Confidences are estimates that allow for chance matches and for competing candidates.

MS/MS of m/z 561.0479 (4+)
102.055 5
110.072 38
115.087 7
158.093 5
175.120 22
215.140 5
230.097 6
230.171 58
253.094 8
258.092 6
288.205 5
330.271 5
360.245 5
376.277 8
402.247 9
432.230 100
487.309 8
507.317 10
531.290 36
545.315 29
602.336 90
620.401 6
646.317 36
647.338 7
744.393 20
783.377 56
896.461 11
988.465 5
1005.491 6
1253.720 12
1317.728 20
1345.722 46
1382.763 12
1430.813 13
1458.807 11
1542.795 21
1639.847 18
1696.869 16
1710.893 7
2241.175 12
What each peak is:
y1: 175.120
y2: 288.205
y3: 402.247
y4: 531.290
y5: 646.317
y6: 783.377
y7: 896.461
y8: 1253.720
y9: 1382.763
y10: 1542.795
y11: 1639.847
y12: 1696.869
b2: 432.230
b3: 545.315
b4: 602.336
b7: 988.465
b8: 1345.722
b9: 1458.807
b11: 1710.893
y1-NH3: 158.093
a8: 1317.728
a9: 1430.813
prec: 2241.175
internal PC[Carbamidomethyl]-CO: 230.097
internal HD: 253.094
internal PC[Carbamidomethyl]: 258.092
internal EK[TMT6plex]: 487.309
internal C[Carbamidomethyl]EK[TMT6plex]: 647.338
internal PC[Carbamidomethyl]EK[TMT6plex]: 744.393
imm E: 102.055
imm H: 110.072
cleaved tag: 230.171
Likeliest peptide: [TMT6plex]-SDLGPC[Carbamidomethyl]EK[TMT6plex]IHDENLR, 99%
Formula: C89[13C]8H159N25[15N]2O31S; Theoretical neutral mass: 2240.1625 Da; Cleavages seen: 13 of 14

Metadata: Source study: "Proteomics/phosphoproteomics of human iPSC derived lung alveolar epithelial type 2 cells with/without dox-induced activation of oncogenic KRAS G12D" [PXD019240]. The biological material was derived from Homo sapiens. Proteins were proteolysed with trypsin. Measured on Q Exactive HF-X. The software merged each recognised isotope cluster into one peak at charge 1.